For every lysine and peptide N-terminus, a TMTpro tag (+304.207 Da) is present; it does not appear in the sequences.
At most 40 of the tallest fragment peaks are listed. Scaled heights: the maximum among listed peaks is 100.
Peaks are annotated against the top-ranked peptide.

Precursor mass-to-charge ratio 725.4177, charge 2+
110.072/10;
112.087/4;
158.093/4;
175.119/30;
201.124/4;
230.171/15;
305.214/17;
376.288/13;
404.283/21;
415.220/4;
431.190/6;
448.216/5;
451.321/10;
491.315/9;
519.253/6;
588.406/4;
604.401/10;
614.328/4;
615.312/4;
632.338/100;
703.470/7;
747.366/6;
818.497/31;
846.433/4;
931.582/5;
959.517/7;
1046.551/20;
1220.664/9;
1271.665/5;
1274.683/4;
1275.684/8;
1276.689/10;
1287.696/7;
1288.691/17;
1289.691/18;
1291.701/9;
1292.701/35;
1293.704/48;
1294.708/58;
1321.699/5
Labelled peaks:
ion	m/z
y1	175.119
y4	448.216
y5	519.253
y6	632.338
y7	747.366
y8	846.433
y9	959.517
y10	1046.551
b1	404.283
b2	491.315
b3	604.401
b4	703.470
b5	818.497
b6	931.582
y1-NH3	158.093
y4-NH3	431.190
y6-H2O	614.328
y6-NH3	615.312
a1	376.288
SL internal	201.124
SLVD internal	415.220
immonium R-NH3	112.087
tag ion	305.214
Possible sequences: {"VSLVDLAGSER": "99%"}
PTMs: only the fixed ones
Molecular formula: C56[13C]7H109N15[15N]2O21
Intensity explained: 54%
Source protein: Kinesin-like protein KIF13A (Kif13a, Q9EQW7)
Organism: Mus musculus
Observed mass: 1448.821 Da
Residues whose order the peaks leave open: G8-E10

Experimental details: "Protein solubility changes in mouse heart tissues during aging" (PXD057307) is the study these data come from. Derived from Mus musculus. Conditions of this sample: material: heart tissue; fraction: 40. Protease: trypsin. Instrument: Q Exactive HF; fragmentation: HCD.